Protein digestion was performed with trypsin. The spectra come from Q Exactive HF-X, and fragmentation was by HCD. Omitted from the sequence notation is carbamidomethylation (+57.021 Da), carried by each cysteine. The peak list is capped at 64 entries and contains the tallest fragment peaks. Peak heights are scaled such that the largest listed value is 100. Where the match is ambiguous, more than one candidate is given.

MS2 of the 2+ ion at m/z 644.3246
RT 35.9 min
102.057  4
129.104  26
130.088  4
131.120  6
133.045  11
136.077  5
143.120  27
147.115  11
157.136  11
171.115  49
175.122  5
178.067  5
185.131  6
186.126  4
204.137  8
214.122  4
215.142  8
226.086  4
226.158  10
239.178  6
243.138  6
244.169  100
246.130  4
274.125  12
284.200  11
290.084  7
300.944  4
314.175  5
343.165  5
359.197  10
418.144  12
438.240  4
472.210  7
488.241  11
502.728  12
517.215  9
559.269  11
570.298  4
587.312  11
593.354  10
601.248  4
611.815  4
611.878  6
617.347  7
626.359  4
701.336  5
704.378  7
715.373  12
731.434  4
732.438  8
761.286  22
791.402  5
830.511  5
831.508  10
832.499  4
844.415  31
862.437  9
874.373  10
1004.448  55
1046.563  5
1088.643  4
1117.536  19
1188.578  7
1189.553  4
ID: VAICEQVEDPK
Confidence: 0.99
Elemental formula: C54H90N14O20S; Matched intensity: 70%; Order taken from the database: none
Peak identities:
244.169 → y2
1004.448 → y8
171.115 → b2
844.415 → y7
143.120 → a2
129.104 → y1-H2O
1117.536 → y9
502.728 → y8(2+)
274.125 → int. IC
418.144 → int. CEQ
715.373 → y6
147.115 → y1
559.269 → y9(2+)
587.312 → y5
488.241 → y4
133.045 → immonium C(cam)
157.136 → int. AI-CO
284.200 → b3
359.197 → y3
226.158 → y2-H2O
517.215 → int. CEQV
1188.578 → y10
472.210 → int. QVED
290.084 → int. CE
185.131 → int. AI
701.336 → b6
246.130 → int. IC-CO
130.088 → y1-NH3
102.057 → immonium E